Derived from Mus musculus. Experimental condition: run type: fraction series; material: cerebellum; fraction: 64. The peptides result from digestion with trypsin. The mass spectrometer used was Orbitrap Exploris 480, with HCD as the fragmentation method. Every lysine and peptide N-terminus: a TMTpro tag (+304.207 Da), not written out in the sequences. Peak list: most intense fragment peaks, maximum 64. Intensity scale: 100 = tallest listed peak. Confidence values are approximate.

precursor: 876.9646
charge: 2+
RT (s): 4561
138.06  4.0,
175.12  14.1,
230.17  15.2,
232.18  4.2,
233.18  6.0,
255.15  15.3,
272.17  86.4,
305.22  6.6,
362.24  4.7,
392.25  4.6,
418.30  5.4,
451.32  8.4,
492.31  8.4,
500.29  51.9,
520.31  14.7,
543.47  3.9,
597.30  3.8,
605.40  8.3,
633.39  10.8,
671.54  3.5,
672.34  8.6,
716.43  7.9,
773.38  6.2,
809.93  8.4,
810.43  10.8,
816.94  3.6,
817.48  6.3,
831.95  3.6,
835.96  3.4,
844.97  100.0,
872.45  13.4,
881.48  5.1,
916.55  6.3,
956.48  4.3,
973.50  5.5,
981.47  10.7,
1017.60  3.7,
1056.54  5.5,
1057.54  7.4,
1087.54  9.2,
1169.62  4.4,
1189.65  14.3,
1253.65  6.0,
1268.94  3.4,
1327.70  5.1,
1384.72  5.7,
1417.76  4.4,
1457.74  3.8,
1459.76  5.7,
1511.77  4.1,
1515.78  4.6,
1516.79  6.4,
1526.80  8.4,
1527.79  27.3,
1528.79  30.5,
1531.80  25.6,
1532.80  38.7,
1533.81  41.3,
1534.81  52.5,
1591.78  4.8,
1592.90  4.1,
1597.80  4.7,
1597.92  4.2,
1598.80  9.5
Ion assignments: {"y1 +R": 175.12, "y2 +P": 272.17, "y4 +VE": 500.29, "y6 +GD": 672.34, "y7 +T": 773.38, "y8 +V": 872.45, "y9 +T": 973.50, "b1 +G": 362.24, "b3 +GT": 520.31, "b4 +L": 633.39, "b6 +M(+15.99)T": 881.48, "b10": 1253.65, "y2-NH3": 255.15, "y5-H2O": 597.30, "y9-NH3": 956.48, "y10-CH4SO": 1056.54, "y11-CH4SO": 1169.62, "y13-CH4SO": 1327.70, "b5-CH4SO": 716.43, "b6-CH4SO": 817.48, "b7-CH4SO": 916.55, "b8-CH4SO": 1017.60, "b10-CH4SO": 1189.65, "b12-CH4SO": 1417.76, "a3": 492.31, "a4": 605.40, "prec-CH4SO²⁺": 844.97, "intact tag": 305.22}
Potential peptides:
  GGTLM(+15.99)TVTGDVEPR [0.99]
Modifications: oxidation on M5
Error: +5.6 ppm
Explained intensity: 52%
From protein: Cleavage stimulation factor subunit 2 (Cstf2, Q8BIQ5)
Protein's organism: Mus musculus
Residues whose order the peaks leave open: G2-T3, G9-D10, V11-E12